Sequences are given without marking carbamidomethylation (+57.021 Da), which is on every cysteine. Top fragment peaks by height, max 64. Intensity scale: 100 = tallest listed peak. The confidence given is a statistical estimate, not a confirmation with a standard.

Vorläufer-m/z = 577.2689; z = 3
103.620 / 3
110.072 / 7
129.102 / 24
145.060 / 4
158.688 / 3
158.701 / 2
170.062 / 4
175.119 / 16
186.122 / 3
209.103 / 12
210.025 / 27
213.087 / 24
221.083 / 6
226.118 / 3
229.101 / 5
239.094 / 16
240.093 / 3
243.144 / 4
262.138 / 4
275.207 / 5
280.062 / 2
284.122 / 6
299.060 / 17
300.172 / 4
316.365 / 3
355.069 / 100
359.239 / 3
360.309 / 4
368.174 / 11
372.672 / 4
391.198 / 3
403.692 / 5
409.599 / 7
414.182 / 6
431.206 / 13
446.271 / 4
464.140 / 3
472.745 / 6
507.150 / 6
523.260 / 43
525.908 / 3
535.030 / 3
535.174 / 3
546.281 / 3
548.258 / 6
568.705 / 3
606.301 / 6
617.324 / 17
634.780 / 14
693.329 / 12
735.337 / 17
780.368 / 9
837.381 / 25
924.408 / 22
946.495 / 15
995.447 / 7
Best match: AHSLNPDASGSSCSLAR
Match confidence: 99%
Modifications: only the fixed ones; Chemical formula: C68H112N24O27S; Precursor error: -0.0 ppm; Share of listed intensity explained: 35%; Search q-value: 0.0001; Observed mass: 1728.785 Da; Order not shown by the fragments: A1-H2, S3-N5, P6-D7, L15-A16
Peak annotations:
m/z 110.07: immonium H
m/z 175.12: y1
m/z 209.10: b2
m/z 262.14: b5²⁺
m/z 284.12: internal PDA
m/z 359.24: y3
m/z 368.17: b7²⁺
m/z 403.69: b8²⁺
m/z 446.27: y4
m/z 523.26: b5
m/z 606.30: y5
m/z 693.33: y6
m/z 735.34: b7
m/z 780.37: y7
m/z 837.38: y8
m/z 924.41: y9
m/z 995.45: y10

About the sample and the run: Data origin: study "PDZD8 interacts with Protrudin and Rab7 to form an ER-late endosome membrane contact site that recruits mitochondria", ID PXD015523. Organism(s): Homo sapiens. Sample conditions: strain: HCT116; material: cells; treatment: DSP crosslinking; extract: immunoprecipitation, on-bead tryptic digest. Digestion of the proteins employed trypsin. These spectra were measured on Q Exactive Plus. Fragment m/z values are singly charged equivalents where a charge could be assigned, and as recorded otherwise.